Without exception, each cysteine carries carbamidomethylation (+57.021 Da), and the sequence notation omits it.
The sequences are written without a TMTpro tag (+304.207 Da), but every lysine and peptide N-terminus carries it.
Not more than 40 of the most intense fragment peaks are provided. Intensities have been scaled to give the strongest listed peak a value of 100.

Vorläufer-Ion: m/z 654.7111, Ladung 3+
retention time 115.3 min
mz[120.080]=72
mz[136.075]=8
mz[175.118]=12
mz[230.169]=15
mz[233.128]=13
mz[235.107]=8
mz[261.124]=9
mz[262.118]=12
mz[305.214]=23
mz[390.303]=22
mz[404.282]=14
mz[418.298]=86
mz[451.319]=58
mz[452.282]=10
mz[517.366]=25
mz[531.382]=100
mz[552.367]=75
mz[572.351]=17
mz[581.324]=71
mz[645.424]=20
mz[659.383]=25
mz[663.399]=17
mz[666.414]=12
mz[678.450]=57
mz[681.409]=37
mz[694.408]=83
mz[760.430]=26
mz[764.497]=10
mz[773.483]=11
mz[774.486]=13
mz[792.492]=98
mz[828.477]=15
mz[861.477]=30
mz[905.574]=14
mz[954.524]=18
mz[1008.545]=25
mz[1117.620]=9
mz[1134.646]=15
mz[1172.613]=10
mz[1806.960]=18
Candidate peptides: {"IIFNLNDFETK": "99%"}
PTMs: only the fixed ones | Theoretical neutral mass: 1961.1119 Da | Matched intensity: 60% | Bond coverage: 9 of 10 | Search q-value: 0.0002 | Residues the ladder does not order: N6-D7
Marked peaks:
mz[120.080]=72 [F immonium]
mz[136.075]=8 [unassigned]
mz[175.118]=12 [unassigned]
mz[230.169]=15 [unassigned]
mz[233.128]=13 [unassigned]
mz[235.107]=8 [unassigned]
mz[261.124]=9 [unassigned]
mz[262.118]=12 [internal-FN]
mz[305.214]=23 [cleaved tag]
mz[390.303]=22 [a1]
mz[404.282]=14 [unassigned]
mz[418.298]=86 [b1]
mz[451.319]=58 [y1]
mz[452.282]=10 [unassigned]
mz[517.366]=25 [unassigned]
mz[531.382]=100 [b2]
mz[552.367]=75 [y2]
mz[572.351]=17 [unassigned]
mz[581.324]=71 [unassigned]
mz[645.424]=20 [unassigned]
mz[659.383]=25 [unassigned]
mz[663.399]=17 [y3-H2O]
mz[666.414]=12 [unassigned]
mz[678.450]=57 [b3]
mz[681.409]=37 [y3]
mz[694.408]=83 [unassigned]
mz[760.430]=26 [unassigned]
mz[764.497]=10 [a4]
mz[773.483]=11 [unassigned]
mz[774.486]=13 [b4-H2O]
mz[792.492]=98 [b4]
mz[828.477]=15 [y4]
mz[861.477]=30 [unassigned]
mz[905.574]=14 [b5]
mz[954.524]=18 [unassigned]
mz[1008.545]=25 [unassigned]
mz[1117.620]=9 [b7-NH3]
mz[1134.646]=15 [b7]
mz[1172.613]=10 [unassigned]
mz[1806.960]=18 [unassigned]
Likely interfering peptide: FEIPYFTTSGIQVR [z=3] - 175.118 -> y1, 572.351 -> y5, 581.324 -> b2, 659.383 -> y6, 694.408 -> b3, 760.430 -> y7, 861.477 -> y8, 954.524 -> b5, 1008.545 -> y9

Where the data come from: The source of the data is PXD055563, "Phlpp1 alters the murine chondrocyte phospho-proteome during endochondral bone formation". Species: Mus musculus. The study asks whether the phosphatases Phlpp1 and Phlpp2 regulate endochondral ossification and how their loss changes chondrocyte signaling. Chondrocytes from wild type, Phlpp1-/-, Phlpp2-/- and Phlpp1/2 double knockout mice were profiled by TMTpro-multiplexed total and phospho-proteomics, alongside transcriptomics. Peptides were generated by digestion with trypsin. For these measurements the instrument was Orbitrap Fusion Lumos.